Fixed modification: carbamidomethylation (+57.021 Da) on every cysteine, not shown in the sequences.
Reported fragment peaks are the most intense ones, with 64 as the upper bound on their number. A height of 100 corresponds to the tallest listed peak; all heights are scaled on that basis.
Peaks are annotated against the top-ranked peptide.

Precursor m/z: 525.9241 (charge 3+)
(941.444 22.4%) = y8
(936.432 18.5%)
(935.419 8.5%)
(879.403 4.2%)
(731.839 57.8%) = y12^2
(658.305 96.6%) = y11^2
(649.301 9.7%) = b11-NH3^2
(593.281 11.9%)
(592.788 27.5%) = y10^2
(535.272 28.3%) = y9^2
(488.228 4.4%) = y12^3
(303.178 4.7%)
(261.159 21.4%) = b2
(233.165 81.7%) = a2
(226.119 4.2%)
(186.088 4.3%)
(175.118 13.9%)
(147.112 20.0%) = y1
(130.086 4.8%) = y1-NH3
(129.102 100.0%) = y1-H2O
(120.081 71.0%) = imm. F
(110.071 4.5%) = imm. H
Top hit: LFMDKAEADRHDK [99%]
Molecular formula: C67H106N20O22S
Backbone bonds with an ion: 6 of 12
Taxon: Pseudomonas putida
Stretches of unproven order: A6-D12

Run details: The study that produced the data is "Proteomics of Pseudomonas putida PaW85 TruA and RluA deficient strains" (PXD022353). The sample comes from Pseudomonas putida KT2440. Enzyme: trypsin. Which instrument? LTQ Orbitrap XL.